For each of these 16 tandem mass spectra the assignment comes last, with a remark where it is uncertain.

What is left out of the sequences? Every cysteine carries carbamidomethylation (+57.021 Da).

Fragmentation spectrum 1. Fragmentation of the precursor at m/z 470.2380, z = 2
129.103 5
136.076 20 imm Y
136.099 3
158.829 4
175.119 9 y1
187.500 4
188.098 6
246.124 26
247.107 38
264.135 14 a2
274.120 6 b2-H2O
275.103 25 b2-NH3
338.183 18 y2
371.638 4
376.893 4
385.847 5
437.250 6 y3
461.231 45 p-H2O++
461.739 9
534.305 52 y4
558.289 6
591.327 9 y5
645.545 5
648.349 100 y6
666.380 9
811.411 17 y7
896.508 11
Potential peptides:
1. QYGGPVYR	99%
Mods: none | Chemical formula: C43H62N12O12 | Monoisotopic mass: 938.4610 Da | Mass error: +0.5 ppm | Order not fixed by the main ion series: none

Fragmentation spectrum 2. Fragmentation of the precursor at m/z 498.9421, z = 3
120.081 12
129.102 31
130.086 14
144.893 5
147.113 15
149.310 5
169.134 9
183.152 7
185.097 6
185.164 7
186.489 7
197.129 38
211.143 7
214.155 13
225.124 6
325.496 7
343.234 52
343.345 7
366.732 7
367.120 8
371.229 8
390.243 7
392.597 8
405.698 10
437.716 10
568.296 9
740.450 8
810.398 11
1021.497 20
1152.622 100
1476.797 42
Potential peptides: not identified

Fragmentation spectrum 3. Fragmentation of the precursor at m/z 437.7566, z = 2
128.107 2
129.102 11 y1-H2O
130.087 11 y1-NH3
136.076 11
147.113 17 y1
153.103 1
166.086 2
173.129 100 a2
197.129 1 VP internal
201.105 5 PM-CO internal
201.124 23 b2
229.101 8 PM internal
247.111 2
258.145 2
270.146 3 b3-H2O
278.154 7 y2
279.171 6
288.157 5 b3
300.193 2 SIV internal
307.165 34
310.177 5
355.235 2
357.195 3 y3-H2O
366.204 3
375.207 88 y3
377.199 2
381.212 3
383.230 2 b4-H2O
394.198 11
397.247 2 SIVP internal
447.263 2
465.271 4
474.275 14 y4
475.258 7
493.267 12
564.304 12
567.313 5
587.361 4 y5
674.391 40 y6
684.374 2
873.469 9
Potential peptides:
1. SLSIVPMK	98%
Mods: none | Chemical formula: C39H71N9O11S | Monoisotopic mass: 873.4994 Da | Mass error: -0.8 ppm | Order not fixed by the main ion series: S1-L2

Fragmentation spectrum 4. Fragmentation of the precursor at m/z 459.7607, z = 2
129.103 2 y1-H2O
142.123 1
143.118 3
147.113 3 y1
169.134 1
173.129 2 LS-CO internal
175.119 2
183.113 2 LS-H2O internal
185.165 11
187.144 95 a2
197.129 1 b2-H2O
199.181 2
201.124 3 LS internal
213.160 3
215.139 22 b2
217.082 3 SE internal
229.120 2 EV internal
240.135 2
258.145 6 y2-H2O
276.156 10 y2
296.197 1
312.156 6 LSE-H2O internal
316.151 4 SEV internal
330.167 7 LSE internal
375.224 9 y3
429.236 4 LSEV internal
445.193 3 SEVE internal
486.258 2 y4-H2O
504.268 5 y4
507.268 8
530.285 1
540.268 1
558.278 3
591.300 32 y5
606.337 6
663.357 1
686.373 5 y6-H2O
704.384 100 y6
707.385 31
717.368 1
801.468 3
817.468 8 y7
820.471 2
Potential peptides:
1. TLLSEVEK	99%
Mods: none | Chemical formula: C40H71N9O15 | Monoisotopic mass: 917.5070 Da | Mass error: -0.1 ppm | Order not fixed by the main ion series: none

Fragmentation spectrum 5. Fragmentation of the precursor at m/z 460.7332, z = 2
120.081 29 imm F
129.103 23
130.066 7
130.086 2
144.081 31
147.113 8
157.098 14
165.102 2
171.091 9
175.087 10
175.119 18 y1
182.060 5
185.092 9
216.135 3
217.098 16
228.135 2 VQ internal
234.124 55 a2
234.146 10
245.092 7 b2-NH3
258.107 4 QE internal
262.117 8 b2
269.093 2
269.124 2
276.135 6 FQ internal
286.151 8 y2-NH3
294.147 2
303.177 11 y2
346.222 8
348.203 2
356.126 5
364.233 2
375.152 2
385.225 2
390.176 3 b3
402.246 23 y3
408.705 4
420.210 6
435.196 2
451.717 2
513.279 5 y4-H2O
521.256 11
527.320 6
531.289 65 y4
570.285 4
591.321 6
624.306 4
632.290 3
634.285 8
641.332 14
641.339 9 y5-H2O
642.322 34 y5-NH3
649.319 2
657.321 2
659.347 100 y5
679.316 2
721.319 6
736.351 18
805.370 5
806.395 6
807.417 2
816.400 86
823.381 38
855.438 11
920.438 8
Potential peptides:
1. NFQEVQR	85%
2. other	15%
Mods: none | Chemical formula: C39H61N13O13 | Monoisotopic mass: 919.4512 Da | Mass error: +0.7 ppm | Order not fixed by the main ion series: N1-F2

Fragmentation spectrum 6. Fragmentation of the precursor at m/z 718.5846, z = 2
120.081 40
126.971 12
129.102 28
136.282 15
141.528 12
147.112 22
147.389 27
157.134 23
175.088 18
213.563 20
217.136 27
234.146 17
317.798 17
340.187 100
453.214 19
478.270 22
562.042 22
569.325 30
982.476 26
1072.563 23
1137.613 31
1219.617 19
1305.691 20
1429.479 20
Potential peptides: not identified

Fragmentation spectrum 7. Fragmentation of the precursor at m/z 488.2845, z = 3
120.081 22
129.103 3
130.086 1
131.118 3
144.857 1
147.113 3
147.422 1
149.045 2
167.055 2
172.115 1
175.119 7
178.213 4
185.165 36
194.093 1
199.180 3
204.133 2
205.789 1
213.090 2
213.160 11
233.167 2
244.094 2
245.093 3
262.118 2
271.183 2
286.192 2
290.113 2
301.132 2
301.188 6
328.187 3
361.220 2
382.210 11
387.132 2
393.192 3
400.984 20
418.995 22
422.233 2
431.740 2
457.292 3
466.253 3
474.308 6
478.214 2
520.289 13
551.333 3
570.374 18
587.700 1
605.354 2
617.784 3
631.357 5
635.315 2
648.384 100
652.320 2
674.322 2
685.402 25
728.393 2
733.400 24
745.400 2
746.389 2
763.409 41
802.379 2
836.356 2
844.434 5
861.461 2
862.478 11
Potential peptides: unassigned

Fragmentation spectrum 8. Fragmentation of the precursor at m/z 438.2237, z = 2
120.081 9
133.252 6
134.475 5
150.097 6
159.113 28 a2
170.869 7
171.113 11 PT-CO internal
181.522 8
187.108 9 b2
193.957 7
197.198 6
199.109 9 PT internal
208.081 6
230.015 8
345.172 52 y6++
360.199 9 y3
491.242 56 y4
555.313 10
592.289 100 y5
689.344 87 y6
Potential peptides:
1. VSPTMANR	85%
2. other	15%
Mods: none | Chemical formula: C35H62N12O12S | Monoisotopic mass: 874.4331 Da | Mass error: -0.3 ppm | Order not fixed by the main ion series: V1-S2, A6-R8

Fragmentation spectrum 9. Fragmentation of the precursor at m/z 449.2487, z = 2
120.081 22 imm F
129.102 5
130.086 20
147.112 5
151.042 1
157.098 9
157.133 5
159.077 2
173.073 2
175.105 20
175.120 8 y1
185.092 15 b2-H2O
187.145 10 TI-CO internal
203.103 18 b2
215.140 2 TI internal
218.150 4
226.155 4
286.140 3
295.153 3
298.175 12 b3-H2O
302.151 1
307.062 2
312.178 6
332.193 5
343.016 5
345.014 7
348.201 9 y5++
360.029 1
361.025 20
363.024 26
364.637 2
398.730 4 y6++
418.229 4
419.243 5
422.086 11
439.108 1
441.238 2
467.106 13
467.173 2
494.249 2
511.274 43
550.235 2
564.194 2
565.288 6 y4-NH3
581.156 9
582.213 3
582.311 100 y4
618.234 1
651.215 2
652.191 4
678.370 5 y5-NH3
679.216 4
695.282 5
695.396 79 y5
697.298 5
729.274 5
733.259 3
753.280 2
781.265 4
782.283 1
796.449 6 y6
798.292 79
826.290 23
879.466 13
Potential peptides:
1. TTIFIM(+15.99)R	30%
2. other	70%

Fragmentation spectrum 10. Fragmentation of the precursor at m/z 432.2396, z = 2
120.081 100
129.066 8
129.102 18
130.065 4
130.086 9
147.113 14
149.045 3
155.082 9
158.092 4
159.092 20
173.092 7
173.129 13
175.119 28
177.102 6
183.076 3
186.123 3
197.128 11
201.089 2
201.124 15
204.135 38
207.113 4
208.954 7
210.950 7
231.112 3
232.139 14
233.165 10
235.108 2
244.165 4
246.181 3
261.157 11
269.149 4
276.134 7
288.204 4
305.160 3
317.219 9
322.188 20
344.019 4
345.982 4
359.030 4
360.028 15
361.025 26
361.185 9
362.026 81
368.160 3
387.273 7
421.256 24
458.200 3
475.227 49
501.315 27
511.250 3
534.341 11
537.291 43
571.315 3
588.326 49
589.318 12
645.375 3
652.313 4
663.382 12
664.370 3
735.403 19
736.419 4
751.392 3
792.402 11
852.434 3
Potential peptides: no peptide assigned

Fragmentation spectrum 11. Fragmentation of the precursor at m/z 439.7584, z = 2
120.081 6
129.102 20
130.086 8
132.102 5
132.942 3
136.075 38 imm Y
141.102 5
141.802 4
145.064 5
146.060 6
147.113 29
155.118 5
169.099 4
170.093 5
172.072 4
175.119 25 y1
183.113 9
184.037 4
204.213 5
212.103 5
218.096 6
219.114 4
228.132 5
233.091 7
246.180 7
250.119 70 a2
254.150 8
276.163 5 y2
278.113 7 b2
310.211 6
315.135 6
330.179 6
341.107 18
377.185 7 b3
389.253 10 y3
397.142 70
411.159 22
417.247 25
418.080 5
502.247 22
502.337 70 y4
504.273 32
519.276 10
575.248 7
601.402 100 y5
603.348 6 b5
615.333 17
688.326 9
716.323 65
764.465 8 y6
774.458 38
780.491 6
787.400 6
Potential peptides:
1. NYVLLTR	90%
Mods: none | Chemical formula: C40H67N11O11 | Monoisotopic mass: 877.5022 Da | Mass error: +0.1 ppm | Order not fixed by the main ion series: none

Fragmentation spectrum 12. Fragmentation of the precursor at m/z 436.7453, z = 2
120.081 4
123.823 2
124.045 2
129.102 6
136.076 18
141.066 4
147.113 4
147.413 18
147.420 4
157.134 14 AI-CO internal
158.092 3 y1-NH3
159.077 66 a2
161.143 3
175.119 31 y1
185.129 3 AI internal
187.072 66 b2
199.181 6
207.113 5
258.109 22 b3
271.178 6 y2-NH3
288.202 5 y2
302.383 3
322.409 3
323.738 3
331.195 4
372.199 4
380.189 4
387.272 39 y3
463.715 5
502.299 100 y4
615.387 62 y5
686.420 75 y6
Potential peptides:
1. DAAIDVIR	95%
Mods: none | Chemical formula: C37H65N11O13 | Monoisotopic mass: 871.4763 Da | Mass error: -0.3 ppm | Order not fixed by the main ion series: D1-A2

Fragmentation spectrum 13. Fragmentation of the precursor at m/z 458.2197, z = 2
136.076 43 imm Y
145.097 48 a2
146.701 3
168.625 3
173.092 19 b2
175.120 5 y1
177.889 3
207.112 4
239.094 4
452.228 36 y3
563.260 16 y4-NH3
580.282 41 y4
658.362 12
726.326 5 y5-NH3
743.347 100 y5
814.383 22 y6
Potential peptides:
1. TAYQNYR	90%
Mods: none | Chemical formula: C40H58N12O13 | Monoisotopic mass: 914.4246 Da | Mass error: +0.2 ppm | Order not fixed by the main ion series: N5-Y6

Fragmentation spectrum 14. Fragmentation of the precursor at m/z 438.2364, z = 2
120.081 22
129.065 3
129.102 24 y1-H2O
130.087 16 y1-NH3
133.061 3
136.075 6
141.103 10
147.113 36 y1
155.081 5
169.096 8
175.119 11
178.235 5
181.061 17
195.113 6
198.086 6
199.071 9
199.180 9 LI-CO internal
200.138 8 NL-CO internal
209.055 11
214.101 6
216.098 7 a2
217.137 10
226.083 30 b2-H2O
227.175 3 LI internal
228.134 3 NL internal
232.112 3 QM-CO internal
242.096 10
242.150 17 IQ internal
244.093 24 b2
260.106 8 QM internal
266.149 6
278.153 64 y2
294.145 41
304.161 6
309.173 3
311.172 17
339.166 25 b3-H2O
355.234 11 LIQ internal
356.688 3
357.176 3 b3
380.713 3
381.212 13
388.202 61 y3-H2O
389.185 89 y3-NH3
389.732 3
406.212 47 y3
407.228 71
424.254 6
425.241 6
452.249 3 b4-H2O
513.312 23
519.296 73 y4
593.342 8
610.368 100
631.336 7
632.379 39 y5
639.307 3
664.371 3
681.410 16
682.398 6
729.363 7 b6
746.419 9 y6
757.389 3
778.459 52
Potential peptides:
1. ENLIQMK	95%
Mods: none | Chemical formula: C37H66N10O12S | Monoisotopic mass: 874.4582 Da | Mass error: +0.0 ppm | Order not fixed by the main ion series: none

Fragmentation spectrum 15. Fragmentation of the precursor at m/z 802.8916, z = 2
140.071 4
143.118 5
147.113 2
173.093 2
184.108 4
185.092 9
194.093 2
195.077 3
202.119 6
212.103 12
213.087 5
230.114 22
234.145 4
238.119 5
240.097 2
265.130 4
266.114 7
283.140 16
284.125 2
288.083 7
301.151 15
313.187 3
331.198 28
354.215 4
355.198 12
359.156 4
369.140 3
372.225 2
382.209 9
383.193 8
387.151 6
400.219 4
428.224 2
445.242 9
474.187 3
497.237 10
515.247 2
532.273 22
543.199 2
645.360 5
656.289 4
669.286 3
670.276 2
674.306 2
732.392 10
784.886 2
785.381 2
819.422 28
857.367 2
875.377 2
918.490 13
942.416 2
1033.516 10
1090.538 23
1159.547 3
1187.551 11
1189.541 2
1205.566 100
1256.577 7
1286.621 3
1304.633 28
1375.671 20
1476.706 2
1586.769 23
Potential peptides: none found

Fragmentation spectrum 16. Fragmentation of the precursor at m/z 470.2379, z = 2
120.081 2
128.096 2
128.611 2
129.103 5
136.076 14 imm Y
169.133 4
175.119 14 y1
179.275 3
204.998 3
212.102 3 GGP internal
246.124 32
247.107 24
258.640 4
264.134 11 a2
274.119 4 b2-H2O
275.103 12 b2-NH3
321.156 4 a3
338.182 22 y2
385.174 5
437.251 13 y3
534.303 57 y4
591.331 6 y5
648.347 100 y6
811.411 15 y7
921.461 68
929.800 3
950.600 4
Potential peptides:
1. QYGGPVYR	99%
Mods: none | Chemical formula: C43H62N12O12 | Monoisotopic mass: 938.4610 Da | Mass error: +0.2 ppm | Order not fixed by the main ion series: none

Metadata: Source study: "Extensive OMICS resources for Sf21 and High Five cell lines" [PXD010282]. Species listed for the study: Spodoptera frugiperda and Trichoplusia ni. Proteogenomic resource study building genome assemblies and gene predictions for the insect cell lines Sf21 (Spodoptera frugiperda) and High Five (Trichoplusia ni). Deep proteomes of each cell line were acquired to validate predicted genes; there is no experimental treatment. The digest was prepared with trypsin. Processing: isotope clusters collapsed and converted to charge 1; other peaks left as measured.